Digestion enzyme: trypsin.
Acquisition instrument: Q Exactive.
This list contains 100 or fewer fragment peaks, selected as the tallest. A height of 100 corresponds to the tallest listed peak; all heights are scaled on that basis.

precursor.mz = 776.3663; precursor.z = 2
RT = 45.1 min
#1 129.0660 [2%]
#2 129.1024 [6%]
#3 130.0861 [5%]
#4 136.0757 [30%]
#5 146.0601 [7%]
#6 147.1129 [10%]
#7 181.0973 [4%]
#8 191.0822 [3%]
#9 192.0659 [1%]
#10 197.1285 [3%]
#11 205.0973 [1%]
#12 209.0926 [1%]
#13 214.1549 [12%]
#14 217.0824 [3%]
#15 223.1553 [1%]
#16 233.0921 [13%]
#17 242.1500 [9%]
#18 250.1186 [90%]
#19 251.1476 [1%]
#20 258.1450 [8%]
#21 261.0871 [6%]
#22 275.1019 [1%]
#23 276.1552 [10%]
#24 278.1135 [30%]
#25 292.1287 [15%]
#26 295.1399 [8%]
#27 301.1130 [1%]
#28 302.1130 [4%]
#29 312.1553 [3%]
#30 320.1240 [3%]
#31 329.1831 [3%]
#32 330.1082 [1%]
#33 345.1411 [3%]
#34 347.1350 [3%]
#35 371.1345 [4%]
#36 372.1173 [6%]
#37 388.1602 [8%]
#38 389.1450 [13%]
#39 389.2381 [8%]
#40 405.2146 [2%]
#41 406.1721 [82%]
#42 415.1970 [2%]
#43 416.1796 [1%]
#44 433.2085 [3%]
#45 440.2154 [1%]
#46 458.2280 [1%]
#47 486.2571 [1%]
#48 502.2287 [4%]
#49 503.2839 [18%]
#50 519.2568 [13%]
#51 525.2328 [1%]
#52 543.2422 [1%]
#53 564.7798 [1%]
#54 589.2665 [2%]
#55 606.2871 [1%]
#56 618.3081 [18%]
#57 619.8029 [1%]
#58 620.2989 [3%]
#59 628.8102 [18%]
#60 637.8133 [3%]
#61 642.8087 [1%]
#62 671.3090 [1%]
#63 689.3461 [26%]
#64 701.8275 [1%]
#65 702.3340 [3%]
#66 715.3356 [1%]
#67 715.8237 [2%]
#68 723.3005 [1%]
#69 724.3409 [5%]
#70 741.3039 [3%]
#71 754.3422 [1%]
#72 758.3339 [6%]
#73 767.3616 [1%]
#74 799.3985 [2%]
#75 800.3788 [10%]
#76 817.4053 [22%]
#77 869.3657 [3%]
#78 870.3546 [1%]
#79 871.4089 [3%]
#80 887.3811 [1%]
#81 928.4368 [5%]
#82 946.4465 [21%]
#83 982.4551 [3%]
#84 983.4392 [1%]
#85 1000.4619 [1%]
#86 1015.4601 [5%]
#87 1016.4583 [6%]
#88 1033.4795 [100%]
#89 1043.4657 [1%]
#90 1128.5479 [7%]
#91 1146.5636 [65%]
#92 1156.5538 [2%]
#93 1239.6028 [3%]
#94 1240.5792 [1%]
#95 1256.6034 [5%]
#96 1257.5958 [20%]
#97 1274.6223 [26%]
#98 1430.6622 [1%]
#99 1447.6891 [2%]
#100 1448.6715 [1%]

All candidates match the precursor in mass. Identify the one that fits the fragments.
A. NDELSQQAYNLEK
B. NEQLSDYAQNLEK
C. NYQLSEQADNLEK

The answer is C.

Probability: 99%
Assigned peaks:
ion	m/z
y1	147.11
y2	276.16
y3	389.24
y4	503.28
y5	618.31
y6	689.35
y7	817.41
y8	946.45
y9	1033.48
y10	1146.56
y11	1274.62
y11++	637.81
b2	278.11
b3	406.17
b4	519.26
b5	606.29
y1-H2O	129.10
y1-NH3	130.09
y2-H2O	258.15
y4-NH3	486.26
y7-H2O	799.40
y7-NH3	800.38
y8-H2O	928.44
y9-H2O	1015.46
y9-NH3	1016.46
y10-H2O	1128.55
y10-H2O++	564.78
y11-H2O	1256.60
y11-NH3	1257.60
y11-H2O++	628.81
b2-NH3	261.09
b3-H2O	388.16
b3-NH3	389.15
b4-NH3	502.23
b5-NH3	589.27
a2	250.12
precursor-H2O++	767.36
internal-QL-CO	214.15
internal-SE	217.08
internal-QL	242.15
internal-YQ	292.13
internal-ADN	301.11
internal-QLS	329.18
internal-SEQ	345.14
internal-YQL	405.21
internal-SEQA	416.18
internal-QLSE	458.23
imm(Y)	136.08